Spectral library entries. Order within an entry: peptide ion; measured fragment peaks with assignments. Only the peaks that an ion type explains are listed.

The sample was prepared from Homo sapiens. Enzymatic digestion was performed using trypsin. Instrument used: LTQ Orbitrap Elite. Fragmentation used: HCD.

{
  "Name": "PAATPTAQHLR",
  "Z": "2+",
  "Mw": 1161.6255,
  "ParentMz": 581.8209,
  "productMz": [1065.582, 1047.568, 994.545, 976.536, 923.508, 906.489, 822.460, 805.435, 804.450, 725.407, 648.349, 624.359, 607.331, 553.323, 536.292, 535.260, 488.771, 462.257, 453.253, 425.264, 411.734, 408.236, 398.204, 363.207, 341.183, 323.172, 313.188, 288.204, 270.146, 252.134, 251.151, 244.130, 240.135, 226.119, 212.140, 199.108, 181.098, 175.120, 173.093, 171.113, 169.098, 155.082, 145.097, 143.082, 141.103],
  "abundance": [16, 3, 27, 5, 15, 2, 100, 10, 5, 12, 5, 10, 2, 6, 2, 5, 4, 2, 3, 7, 11, 6, 3, 2, 9, 12, 4, 5, 5, 3, 3, 3, 47, 4, 2, 6, 4, 12, 5, 5, 66, 2, 3, 3, 49],
  "annotation": ["y10", "y10-H2O", "y9", "y9-H2O", "y8", "y8-NH3", "y7", "y7-NH3", "y7-H2O", "y6", "int. PTAQHL", "y5", "y5-NH3", "y4", "y4-NH3", "int. PTAQH", "y9-H2O++", "y8++", "y8-H2O++", "y3", "y7++", "y3-NH3", "int. PTAQ", "y6++", "b4", "b4-H2O", "a4", "y2", "int. ATP", "int. ATP-H2O", "int. HL", "int. AAT", "b3", "int. AAT-H2O", "a3", "int. TP", "int. TP-H2O", "y1", "int. AT", "int. TP-CO", "b2", "int. AT-H2O", "int. AT-CO", "int. AA", "a2"]
}
Confidence: confident

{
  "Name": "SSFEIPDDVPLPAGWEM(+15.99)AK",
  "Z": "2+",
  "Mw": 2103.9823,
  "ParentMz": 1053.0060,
  "productMz": [1541.732, 1477.737, 1214.623, 1150.626, 1115.558, 905.422, 841.423, 737.333, 680.314, 673.333, 637.322, 622.335, 546.255, 541.240, 524.233, 494.228, 451.184, 441.197, 433.173, 430.234, 427.183, 423.188, 412.196, 390.204, 365.188, 364.151, 328.115, 322.141, 312.156, 304.130, 301.186, 277.119, 249.124, 243.133, 235.108, 226.120, 215.141, 213.087, 211.145, 207.113, 201.124, 197.129, 183.150, 175.072, 169.098, 159.092, 147.113, 129.103, 120.081],
  "abundance": [26, 45, 9, 12, 60, 71, 72, 14, 6, 13, 6, 7, 7, 13, 8, 8, 74, 6, 24, 7, 25, 23, 8, 17, 9, 16, 63, 32, 6, 85, 6, 79, 10, 9, 11, 7, 8, 11, 9, 11, 8, 10, 9, 7, 10, 8, 6, 7, 100],
  "annotation": ["y14", "y14-CH4SO", "y11", "y11-CH4SO", "y10", "y8", "y8-CH4SO", "y6", "y5", "y6-CH4SO", "int. PDDVPL", "int. PLPAGW", "b5-H2O", "int. PAGWE", "int. PDDVP", "y4", "b4", "int. IPDD", "b4-H2O", "y4-CH4SO", "int. PDDV", "a4", "int. PAGW", "int. FEI", "y3", "int. SFE", "int. PDD", "b3", "int. DVP", "b3-H2O", "y3-CH4SO", "int. FE", "int. FE-CO", "int. EI", "int. SF", "int. PAG", "int. EI-CO", "int. PD", "int. IP", "int. SF-CO", "y2-NH3", "int. VP", "int. IP-CO", "b2", "int. PA", "imm W", "y1", "y1-H2O", "imm F"]
}
Confidence: confident

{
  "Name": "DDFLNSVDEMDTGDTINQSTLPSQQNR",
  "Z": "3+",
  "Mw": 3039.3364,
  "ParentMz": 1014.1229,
  "productMz": [1385.717, 1272.634, 1255.612, 1158.591, 1141.569, 1030.531, 943.500, 842.450, 773.355, 729.366, 712.341, 711.357, 692.290, 675.271, 674.279, 632.314, 605.262, 545.286, 491.216, 441.211, 417.222, 389.131, 378.131, 376.117, 375.204, 365.187, 350.136, 289.163, 274.104, 272.137, 263.104, 261.161, 256.094, 245.077, 243.110, 233.166, 231.062, 228.135, 217.082, 203.067, 202.083, 175.120, 120.081],
  "abundance": [2, 13, 3, 6, 2, 18, 14, 15, 2, 100, 9, 3, 4, 2, 3, 7, 2, 4, 5, 2, 6, 2, 27, 2, 2, 8, 3, 4, 3, 2, 2, 2, 1, 3, 8, 3, 8, 3, 3, 2, 3, 6, 41],
  "annotation": ["y12", "y11", "y11-NH3", "y10", "y10-NH3", "y9", "y8", "y7", "b7-H2O", "y6", "y6-NH3", "y6-H2O", "b6", "b6-NH3", "b6-H2O", "y5", "b5", "y4", "b4", "int. PSQQ", "y3", "int. DTGD", "b3", "int. DEM", "int. FLN", "y6++", "a3", "y2", "int. DTG", "y2-NH3", "int. DF", "int. FL", "int. DTG-H2O", "int. DE", "int. NQ", "int. FL-CO", "b2", "int. LN", "int. DT", "a2", "int. NS", "y1", "imm F"]
}
Confidence: confident